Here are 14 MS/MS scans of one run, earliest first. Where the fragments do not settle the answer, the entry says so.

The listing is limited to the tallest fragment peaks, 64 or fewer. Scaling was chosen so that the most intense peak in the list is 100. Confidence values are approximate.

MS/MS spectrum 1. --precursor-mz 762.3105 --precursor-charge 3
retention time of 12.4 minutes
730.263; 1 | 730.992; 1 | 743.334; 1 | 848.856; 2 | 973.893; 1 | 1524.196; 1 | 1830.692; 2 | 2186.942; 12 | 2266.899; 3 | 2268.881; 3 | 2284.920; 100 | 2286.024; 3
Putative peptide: KDETS[+79.9663]SSSEANSRC[+57.0215]QT[+79.9663]PIK
ID confidence: less likely, 5%
Could also be: KDETSS[+79.9663]SSEANSRC[+57.0215]QT[+79.9663]PIK (less likely, 5%); KDETSSS[+79.9663]SEANSRC[+57.0215]QT[+79.9663]PIK (less likely, 5%); KDETSSSS[+79.9663]EANSRC[+57.0215]QT[+79.9663]PIK (less likely, 5%); other (more likely than not, 80%)
Peak identities for the first candidate: 1830.692 b16-H3PO4+, 2284.920 prec+

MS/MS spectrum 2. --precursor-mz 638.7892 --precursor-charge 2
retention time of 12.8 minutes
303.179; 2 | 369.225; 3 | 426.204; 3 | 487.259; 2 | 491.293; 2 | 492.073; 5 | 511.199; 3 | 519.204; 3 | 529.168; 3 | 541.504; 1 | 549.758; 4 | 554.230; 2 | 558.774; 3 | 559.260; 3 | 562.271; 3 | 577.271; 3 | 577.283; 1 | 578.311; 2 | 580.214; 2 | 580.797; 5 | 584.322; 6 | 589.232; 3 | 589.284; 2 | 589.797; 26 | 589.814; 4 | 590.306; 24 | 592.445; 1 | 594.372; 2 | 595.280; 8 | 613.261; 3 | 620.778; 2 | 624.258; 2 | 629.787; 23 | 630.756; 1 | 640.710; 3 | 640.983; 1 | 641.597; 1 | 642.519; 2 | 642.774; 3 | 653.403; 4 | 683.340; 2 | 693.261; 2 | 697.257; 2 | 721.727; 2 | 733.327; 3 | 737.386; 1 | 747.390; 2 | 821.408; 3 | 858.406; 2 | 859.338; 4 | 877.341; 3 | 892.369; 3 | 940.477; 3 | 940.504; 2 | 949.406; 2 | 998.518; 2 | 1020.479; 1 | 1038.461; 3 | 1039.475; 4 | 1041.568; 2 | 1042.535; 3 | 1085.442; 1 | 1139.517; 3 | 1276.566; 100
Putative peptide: HTTSVS[+79.9663]PSPAGR
ID confidence: about even, 60%
Could also be: HTTS[+79.9663]VSPSPAGR (less likely, 30%); HTT[+79.9663]SVSPSPAGR (less likely, 5%)
Peak identities for the first candidate: 303.179 y3+, 487.259 y5+, 584.322 y6+, 589.797 prec-H3PO4++, 595.280 b6-H3PO4+, 629.787 prec-H2O++, 693.261 b6+, 859.338 b8-H2O+, 877.341 b8+, 940.477 y10-H3PO4+, 1038.461 y10+, 1139.517 y11+, 1276.566 prec+

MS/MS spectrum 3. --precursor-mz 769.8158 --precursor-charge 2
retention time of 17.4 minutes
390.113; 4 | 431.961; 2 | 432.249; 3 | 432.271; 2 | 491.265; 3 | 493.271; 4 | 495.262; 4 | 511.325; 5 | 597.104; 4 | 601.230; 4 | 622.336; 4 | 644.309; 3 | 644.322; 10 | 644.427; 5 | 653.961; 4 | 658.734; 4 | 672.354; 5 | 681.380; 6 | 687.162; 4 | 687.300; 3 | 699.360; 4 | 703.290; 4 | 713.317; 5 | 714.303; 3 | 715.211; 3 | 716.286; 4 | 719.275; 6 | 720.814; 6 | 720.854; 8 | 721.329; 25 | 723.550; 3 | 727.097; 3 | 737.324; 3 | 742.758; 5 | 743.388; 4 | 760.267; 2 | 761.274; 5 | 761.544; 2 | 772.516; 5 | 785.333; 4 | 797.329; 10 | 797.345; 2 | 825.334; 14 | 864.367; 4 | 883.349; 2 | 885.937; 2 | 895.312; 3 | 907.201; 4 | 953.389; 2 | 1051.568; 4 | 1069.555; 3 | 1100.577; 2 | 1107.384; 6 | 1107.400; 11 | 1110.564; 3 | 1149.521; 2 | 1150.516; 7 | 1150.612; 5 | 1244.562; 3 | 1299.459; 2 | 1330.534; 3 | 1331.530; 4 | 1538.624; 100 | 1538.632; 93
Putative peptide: AHT[+79.9663]PLNT[+79.9663]PDPSTK
ID confidence: highly likely, 90%
Could also be: nothing close
Peak identities: 390.113 b3+, 432.249 y4+, 644.322 y6+, 714.303 b6+, 797.329 b7-H3PO4+, 825.334 y7+, 895.312 b7+, 1107.384 b9+, 1149.521 y10+, 1330.534 y11+, 1331.530 y11+ M+1, 1538.632 prec+

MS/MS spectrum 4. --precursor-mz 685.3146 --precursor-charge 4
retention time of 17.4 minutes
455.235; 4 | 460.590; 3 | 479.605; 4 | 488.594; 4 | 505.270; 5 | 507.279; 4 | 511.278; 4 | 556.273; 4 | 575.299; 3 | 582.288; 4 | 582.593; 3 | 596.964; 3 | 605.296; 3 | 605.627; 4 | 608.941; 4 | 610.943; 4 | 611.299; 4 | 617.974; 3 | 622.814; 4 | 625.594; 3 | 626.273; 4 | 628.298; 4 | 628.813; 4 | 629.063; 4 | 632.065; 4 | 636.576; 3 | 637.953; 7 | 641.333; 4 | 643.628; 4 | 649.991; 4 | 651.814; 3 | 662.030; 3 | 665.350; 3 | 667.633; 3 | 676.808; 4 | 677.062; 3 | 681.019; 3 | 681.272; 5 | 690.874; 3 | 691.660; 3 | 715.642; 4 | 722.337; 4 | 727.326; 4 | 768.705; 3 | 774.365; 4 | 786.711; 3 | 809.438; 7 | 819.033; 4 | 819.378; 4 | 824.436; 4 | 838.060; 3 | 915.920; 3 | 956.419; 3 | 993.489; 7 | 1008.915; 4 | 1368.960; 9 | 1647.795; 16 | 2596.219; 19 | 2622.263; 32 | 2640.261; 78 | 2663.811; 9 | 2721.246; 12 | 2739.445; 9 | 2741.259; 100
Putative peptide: ERPVQSLKTS[+79.9663]RDTS[+79.9663]PSSGSAVSSSK
ID confidence: less likely, 20%
Could also be: ERPVQSLKT[+79.9663]SRDTS[+79.9663]PSSGSAVSSSK (less likely, 10%); ERPVQSLKTSRDT[+79.9663]S[+79.9663]PSSGSAVSSSK (less likely, 5%); ERPVQS[+79.9663]LKTSRDTS[+79.9663]PSSGSAVSSSK (less likely, 5%); other (about even, 60%)
Peak identities for the first candidate: 507.279 y5+, 582.288 y13-H3PO4++, 582.593 b14+++, 665.350 y7+, 915.920 y18-H3PO4++, 956.419 b16-H2O++, 993.489 y11+, 1647.795 b14-H3PO4+

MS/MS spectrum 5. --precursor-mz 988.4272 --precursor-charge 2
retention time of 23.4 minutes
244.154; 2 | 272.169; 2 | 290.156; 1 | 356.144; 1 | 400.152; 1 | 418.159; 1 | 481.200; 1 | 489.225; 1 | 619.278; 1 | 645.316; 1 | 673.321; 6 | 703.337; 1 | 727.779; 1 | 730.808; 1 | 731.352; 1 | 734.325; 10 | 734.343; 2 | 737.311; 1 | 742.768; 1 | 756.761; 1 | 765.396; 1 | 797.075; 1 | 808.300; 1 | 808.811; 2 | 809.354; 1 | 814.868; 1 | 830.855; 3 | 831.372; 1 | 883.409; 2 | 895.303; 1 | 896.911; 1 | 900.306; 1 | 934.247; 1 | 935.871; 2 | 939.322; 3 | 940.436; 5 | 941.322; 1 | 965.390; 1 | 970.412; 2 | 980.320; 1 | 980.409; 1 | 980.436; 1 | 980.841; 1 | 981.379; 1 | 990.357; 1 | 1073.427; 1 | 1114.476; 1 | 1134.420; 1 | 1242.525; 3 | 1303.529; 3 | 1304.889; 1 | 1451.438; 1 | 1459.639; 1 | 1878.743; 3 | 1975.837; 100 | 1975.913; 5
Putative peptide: SSEGGVGVGPGGGDEPPTS[+79.9663]PR
ID confidence: more likely than not, 80%
Could also be: SSEGGVGVGPGGGDEPPT[+79.9663]SPR (less likely, 10%)
Peak identities for the first candidate: 272.169 y2+, 400.152 b5-H2O+, 418.159 b5+, 673.321 b8+, 734.325 y6+, 765.396 y7-H3PO4+, 980.436 b13-H2O+, 1242.525 b15+, 1303.529 y13+, 1459.639 y15+, 1975.837 prec+

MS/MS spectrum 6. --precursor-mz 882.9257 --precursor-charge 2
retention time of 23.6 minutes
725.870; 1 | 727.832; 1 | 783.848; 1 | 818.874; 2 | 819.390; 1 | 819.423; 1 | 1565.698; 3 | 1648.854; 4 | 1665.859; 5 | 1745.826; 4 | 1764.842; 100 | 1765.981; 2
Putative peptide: KAPAGPSLEETSVSS[+79.9663]PK
ID confidence: less likely, 30%
Could also be: KAPAGPSLEETSVS[+79.9663]SPK (less likely, 10%); KAPAGPSLEETS[+79.9663]VSSPK (less likely, 10%); KAPAGPS[+79.9663]LEETSVSSPK (less likely, 5%); other (about even, 45%)
Peak identities for the first candidate: 818.874 y16++, 1565.698 y15+, 1764.842 prec+

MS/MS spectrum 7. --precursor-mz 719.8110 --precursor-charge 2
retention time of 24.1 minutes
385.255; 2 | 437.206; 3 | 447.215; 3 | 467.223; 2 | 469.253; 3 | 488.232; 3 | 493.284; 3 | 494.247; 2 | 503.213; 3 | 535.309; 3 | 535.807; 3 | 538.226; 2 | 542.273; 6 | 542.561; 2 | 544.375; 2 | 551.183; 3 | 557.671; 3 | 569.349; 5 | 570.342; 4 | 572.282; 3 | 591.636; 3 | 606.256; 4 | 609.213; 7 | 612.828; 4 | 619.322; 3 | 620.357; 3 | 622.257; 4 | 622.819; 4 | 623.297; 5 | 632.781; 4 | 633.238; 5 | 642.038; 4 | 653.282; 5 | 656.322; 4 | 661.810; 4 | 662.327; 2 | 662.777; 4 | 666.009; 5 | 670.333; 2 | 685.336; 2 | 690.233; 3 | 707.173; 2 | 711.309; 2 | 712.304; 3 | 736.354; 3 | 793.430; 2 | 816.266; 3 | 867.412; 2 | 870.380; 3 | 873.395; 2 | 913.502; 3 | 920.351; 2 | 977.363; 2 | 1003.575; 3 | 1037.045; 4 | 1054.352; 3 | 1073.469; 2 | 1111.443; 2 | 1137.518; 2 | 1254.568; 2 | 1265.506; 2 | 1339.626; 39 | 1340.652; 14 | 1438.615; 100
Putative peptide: SST[+79.9663]PLHS[+79.9663]PSPIR
ID confidence: more likely than not, 65%
Could also be: S[+79.9663]STPLHS[+79.9663]PSPIR (less likely, 15%); SS[+79.9663]TPLHS[+79.9663]PSPIR (less likely, 5%)
Peak identities for the first candidate: 385.255 y3+, 437.206 y7++, 493.284 y9-H3PO4++, 542.273 y9++, 569.349 y5+, 632.781 y10++, 711.309 prec-NH3++, 873.395 y7+, 1054.352 b9+, 1438.615 prec+

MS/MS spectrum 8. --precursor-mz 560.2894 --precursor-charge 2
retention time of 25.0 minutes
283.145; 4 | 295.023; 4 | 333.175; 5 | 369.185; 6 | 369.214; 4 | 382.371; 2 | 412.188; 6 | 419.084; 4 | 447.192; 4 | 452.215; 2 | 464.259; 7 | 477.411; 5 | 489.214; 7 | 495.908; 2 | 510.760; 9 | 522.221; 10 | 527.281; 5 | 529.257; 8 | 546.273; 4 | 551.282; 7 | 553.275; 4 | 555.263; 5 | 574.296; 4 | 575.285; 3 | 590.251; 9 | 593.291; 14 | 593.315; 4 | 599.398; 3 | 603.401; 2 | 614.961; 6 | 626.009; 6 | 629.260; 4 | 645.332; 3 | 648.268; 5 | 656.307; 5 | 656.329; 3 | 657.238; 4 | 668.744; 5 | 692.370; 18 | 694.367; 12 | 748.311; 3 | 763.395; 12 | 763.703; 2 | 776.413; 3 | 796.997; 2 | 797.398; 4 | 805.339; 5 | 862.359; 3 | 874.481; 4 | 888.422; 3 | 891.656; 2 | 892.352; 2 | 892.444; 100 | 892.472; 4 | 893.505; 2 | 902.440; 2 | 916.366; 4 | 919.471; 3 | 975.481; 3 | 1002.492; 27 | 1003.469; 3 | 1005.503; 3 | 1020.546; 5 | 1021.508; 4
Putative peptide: VQEAVESMVK
ID confidence: almost certain, 99%
Could also be: nothing close
Peak identities: 447.192 int(VESM), 464.259 y4+, 510.760 y9++, 527.281 b5+, 551.282 prec-H2O++, 575.285 y5-H2O+, 593.291 y5+, 656.329 b6+, 692.370 y6+, 763.395 y7+, 892.444 y8+, 1002.492 y9-H2O+, 1003.469 y9-NH3+

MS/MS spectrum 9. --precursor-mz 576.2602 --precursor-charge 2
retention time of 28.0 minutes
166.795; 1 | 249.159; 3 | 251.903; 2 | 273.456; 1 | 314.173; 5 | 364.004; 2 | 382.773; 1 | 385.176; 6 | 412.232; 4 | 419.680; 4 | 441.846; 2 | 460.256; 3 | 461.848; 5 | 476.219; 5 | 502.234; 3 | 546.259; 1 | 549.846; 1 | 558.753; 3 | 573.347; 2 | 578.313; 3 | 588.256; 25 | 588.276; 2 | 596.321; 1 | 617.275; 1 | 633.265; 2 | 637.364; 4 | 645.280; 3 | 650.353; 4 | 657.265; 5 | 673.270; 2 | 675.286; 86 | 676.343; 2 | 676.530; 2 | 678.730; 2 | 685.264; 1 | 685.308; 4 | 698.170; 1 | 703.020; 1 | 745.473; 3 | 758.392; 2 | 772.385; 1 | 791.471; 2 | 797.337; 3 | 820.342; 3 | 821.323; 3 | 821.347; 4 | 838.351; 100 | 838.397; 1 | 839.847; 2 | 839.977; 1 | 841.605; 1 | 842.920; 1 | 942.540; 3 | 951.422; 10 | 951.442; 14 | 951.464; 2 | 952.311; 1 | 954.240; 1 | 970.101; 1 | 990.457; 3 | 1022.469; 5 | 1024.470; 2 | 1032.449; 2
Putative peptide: EAIYSGY[+79.9663]IR
ID confidence: almost certain, 99%
Could also be: nothing close
Peak identities: 314.173 b3+, 419.680 y6++, 476.219 y7++, 546.259 b5-H2O+, 588.256 y4+, 657.265 y5-H2O+, 675.286 y5+, 820.342 y6-H2O+, 821.323 y6-NH3+, 838.351 y6+, 951.442 y7+, 1022.469 y8+

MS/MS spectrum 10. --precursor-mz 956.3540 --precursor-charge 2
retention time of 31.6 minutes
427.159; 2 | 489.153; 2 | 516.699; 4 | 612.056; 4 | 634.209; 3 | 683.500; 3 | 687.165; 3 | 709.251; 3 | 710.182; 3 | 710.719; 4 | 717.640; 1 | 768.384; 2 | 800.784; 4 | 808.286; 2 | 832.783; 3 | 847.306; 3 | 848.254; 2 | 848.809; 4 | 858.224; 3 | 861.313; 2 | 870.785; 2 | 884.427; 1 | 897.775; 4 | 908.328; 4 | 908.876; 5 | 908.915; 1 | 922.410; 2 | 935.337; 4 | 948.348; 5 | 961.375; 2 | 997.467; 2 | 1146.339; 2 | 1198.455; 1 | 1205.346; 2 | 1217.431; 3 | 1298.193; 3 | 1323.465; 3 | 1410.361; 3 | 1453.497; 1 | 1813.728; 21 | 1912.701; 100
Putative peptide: SQHS[+79.9663]S[+79.9663]GNGNDFEMITK
ID confidence: about even, 50%
Could also be: S[+79.9663]QHSS[+79.9663]GNGNDFEMITK (less likely, 20%); S[+79.9663]QHS[+79.9663]SGNGNDFEMITK (less likely, 15%)
Peak identities for the first candidate: 687.165 b5+, 710.719 b12++, 768.384 y6+, 832.783 b14++, 848.809 y14++, 858.224 b7+, 997.467 y8+, 1453.497 b13-H3PO4+

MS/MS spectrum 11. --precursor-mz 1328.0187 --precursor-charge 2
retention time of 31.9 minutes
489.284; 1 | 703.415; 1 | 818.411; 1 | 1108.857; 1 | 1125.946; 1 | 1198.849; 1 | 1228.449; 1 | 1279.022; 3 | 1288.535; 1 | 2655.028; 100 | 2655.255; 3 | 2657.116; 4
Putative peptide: FLESAAADFS[+79.9663]DEDEDDDVDGREK
ID confidence: less likely, 35%
Could also be: FLES[+79.9663]AAADFSDEDEDDDVDGREK (less likely, 25%); other (about even, 40%)
Peak identities for the first candidate: 489.284 y4+, 818.411 y7+, 1279.022 prec-H3PO4++, 2655.028 prec+

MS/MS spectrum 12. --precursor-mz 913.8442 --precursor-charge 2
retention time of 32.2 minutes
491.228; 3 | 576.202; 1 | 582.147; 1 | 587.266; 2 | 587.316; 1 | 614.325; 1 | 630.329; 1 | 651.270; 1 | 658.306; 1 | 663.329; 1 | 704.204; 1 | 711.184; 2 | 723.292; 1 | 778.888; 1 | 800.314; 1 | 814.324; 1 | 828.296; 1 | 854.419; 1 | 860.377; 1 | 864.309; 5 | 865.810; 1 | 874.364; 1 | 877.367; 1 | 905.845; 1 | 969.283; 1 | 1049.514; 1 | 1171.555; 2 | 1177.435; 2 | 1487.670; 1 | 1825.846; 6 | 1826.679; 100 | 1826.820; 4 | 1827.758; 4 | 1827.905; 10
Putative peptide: VPEEEY[+79.9663]WYC[+57.0215]PSC[+57.0215]K
ID confidence: highly likely, 90%
Could also be: nothing close
Peak identities: 491.228 y4+, 651.270 y5+, 814.324 y6+, 864.309 y12++, 1826.679 prec+

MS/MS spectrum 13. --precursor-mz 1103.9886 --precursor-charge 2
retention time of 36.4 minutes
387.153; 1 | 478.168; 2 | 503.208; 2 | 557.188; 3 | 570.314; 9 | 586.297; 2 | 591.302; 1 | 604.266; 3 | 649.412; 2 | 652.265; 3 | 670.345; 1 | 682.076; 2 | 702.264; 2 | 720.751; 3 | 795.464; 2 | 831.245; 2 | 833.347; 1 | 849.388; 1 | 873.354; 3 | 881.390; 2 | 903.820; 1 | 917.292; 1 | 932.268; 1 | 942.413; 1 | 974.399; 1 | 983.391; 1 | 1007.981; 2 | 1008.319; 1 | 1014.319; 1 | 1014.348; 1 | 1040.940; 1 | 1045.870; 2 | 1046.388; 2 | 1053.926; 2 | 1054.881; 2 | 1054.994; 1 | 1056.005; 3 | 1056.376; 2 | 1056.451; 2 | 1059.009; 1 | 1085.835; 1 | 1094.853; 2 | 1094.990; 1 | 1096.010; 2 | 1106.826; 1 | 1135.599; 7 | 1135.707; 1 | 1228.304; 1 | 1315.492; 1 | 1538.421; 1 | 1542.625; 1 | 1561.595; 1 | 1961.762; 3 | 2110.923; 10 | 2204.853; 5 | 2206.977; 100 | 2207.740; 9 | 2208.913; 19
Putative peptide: AASADSTTEGT[+79.9663]PADGFTVLSTK
ID confidence: less likely, 35%
Could also be: AASADSTT[+79.9663]EGTPADGFTVLSTK (less likely, 15%); other (about even, 50%)
Peak identities for the first candidate: 503.208 b6+, 604.266 b7+, 795.464 y7+, 873.354 b10-H2O+, 974.399 b11-H3PO4+, 1054.994 prec-H3PO4++, 1094.990 prec-H2O++, 1135.599 y11+, 2206.977 prec+

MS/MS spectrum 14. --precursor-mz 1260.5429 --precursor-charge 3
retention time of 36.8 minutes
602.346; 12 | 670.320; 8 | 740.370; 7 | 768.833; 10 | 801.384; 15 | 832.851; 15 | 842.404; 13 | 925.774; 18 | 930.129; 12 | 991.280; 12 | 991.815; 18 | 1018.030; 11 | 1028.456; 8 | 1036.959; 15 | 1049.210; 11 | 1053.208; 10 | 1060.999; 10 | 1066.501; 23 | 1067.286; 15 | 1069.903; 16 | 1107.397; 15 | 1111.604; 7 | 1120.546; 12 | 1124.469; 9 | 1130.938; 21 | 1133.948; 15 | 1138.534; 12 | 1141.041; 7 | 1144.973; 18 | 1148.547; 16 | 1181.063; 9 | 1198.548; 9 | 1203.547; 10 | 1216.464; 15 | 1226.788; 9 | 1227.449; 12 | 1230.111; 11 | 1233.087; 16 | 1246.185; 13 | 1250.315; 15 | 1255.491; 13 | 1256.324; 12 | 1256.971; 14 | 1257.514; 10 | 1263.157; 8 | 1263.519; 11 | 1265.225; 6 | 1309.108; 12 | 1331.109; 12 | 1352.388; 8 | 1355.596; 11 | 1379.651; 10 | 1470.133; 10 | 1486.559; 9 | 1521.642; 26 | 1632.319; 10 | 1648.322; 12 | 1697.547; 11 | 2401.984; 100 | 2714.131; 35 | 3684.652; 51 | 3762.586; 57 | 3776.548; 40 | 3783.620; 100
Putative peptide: IEEAPEATPQPSQPGPSS[+79.9663]PISLSAEEENAEGEVS[+79.9663]R
ID confidence: less likely, 20%
Could also be: IEEAPEATPQPSQPGPSS[+79.9663]PISLS[+79.9663]AEEENAEGEVSR (less likely, 10%); IEEAPEATPQPSQPGPSSPIS[+79.9663]LSAEEENAEGEVS[+79.9663]R (less likely, 10%); IEEAPEATPQPSQPGPSSPISLS[+79.9663]AEEENAEGEVS[+79.9663]R (less likely, 5%); other (about even, 55%)
Peak identities for the first candidate: 1066.501 b10+, 1124.469 y20++, 1470.133 y27++, 1486.559 y13+, 2401.984 y22+, 2714.131 y25+

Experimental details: Organism of origin: Homo sapiens. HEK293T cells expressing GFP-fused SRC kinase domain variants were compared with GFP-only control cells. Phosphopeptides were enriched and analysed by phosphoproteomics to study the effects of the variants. Experimental condition: strain: HEK293T; material: cell lysate; extract: TiO2 phosphopeptide enrichment. The peptides come from proteins digested with trypsin.